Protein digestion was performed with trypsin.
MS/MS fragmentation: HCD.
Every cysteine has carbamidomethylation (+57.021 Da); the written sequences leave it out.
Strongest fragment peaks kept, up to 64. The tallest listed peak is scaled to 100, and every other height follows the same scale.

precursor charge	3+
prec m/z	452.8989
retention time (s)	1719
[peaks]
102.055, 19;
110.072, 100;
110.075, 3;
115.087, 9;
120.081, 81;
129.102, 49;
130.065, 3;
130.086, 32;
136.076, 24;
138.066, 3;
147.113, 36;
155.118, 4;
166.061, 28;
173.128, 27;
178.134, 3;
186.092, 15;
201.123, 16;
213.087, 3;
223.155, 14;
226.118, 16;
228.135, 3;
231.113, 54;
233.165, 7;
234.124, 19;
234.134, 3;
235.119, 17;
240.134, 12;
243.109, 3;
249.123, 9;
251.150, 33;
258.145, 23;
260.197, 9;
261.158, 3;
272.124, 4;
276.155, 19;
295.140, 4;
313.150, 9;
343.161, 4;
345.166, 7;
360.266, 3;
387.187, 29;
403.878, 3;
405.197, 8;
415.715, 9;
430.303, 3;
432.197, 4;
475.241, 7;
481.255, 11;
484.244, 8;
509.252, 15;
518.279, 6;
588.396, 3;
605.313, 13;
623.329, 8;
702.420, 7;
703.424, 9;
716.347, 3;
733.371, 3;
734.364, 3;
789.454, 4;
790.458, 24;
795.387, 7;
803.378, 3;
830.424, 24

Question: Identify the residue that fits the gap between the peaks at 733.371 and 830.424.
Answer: Gap: 97.053 | Match: proline (P) | Residue mass: 97.053

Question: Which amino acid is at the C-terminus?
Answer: Lysine [K].

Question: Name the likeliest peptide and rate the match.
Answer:
1. EFIHPQSIEEK, secure, 99%

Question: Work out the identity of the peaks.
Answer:
102.055  a1
110.072  imm(H)
120.081  imm(F)
129.102  y1-H2O
130.086  y1-NH3
147.113  y1
173.128  SI-CO internal
201.123  SI internal
223.155  IH-CO internal
226.118  PQ internal
233.165  FI-CO internal
235.119  HP internal
249.123  a2
251.150  IH internal
258.145  y2-H2O
261.158  FI internal
276.155  y2
295.140  PQS-H2O internal
313.150  PQS internal
387.187  y3-H2O
405.197  y3
415.715  y7++
475.241  y8-H2O++
484.244  y8++
509.252  b4-H2O
518.279  y4
605.313  y5
716.347  y6-NH3
733.371  y6
734.364  b6-H2O
830.424  y7